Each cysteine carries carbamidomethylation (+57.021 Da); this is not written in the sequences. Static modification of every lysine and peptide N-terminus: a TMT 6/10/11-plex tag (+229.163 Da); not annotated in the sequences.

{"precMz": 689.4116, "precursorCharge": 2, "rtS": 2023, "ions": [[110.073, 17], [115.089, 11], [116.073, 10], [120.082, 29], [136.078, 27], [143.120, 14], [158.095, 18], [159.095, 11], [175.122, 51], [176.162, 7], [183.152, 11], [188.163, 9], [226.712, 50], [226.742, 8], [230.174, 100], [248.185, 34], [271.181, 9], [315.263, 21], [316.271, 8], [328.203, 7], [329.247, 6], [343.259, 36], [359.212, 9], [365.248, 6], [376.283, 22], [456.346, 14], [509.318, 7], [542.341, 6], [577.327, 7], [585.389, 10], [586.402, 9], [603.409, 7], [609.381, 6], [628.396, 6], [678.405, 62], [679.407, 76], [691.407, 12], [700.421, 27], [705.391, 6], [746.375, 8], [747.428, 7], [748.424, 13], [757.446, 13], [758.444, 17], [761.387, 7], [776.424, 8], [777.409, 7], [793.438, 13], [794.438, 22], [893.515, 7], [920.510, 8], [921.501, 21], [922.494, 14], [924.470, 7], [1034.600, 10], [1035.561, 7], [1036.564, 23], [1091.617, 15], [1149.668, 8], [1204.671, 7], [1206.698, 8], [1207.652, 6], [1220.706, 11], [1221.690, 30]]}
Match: LIEN[Deamidated]GYLGLR (99%)
Modified residues: deamidation on N4
Molecular formula: C60[13C]4H105N14[15N]O18
Monoisotopic mass: 1376.7867 Da
Share of listed intensity explained: 41%
Cleavages seen: 7 of 9
Measured neutral mass: 1376.809 Da
Order not fixed by the main ion series: L7-L9
Fragment ions: 230.174 tag ion, 678.405 y(6)+, 175.122 y(1)+, 343.259 b(1)+, 700.421 b(4)+, 136.078 imm. Y, 315.263 a(1)+, 158.095 y(1)-NH3+, 456.346 b(2)+, 922.494 y(8)+, 757.446 b(5)+, 793.438 y(7)+, 585.389 b(3)+, 271.181 y(2)-NH3+, 316.271 a(1)+ isotope, 920.510 b(6)+, 1035.561 y(9)+, 328.203 y(3)-NH3+

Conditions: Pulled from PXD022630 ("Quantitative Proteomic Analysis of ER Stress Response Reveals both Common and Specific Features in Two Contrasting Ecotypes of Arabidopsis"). The sample was taken from Arabidopsis thaliana. Recorded for this sample: material: whole seedlings. The enzyme used for digestion was trypsin. Acquisition details: instrument Q Exactive, fragmentation HCD.